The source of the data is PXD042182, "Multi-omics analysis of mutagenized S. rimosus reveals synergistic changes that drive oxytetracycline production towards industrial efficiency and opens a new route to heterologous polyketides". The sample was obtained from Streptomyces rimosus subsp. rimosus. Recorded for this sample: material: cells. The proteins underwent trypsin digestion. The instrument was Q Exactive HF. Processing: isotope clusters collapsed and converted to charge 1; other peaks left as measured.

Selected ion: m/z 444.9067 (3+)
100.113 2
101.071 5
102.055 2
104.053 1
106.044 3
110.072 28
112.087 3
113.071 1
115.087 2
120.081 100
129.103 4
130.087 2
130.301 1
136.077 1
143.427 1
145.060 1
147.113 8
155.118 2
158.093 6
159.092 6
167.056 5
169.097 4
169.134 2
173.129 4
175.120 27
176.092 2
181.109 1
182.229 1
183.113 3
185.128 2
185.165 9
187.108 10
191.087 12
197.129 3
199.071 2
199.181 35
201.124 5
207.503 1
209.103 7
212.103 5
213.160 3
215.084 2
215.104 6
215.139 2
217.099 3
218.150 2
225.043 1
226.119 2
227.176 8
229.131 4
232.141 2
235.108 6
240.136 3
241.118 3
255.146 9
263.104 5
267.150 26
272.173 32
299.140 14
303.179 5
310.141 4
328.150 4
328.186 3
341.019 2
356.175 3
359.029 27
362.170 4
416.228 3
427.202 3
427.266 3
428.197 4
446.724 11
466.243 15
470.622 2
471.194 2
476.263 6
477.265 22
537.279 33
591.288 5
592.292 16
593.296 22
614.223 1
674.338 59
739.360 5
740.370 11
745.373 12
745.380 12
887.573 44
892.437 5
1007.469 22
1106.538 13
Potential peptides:
1. LLVDFAHAYGAR	0.99
Monoisotopic mass: 1331.6986 Da
Bonds covered: 9 of 11
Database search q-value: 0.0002
Source protein: DUF2252 domain-containing protein (SRIMR7_30725, A0ABY3Z9F6)
Location: 416-427
Order not shown by the fragments: G10-A11
Annotation:
110.07  imm H
112.09  imm R-NH3
120.08  imm F
136.08  imm Y
158.09  y1-NH3
175.12  y1
181.11  internal AH-CO
185.17  internal LV-CO
187.11  internal VD-CO
199.18  a2
209.10  internal AH
213.16  internal LV
215.10  internal VD
227.18  b2
229.13  y2-NH3
235.11  internal AY
263.10  internal DF
303.18  y3
328.19  internal LVD
356.18  internal FAH
362.17  internal VDF
446.72  y8^2
466.24  y4
537.28  y5
674.34  y6
745.37  y7
892.44  y8
1007.47  y9
1106.54  y10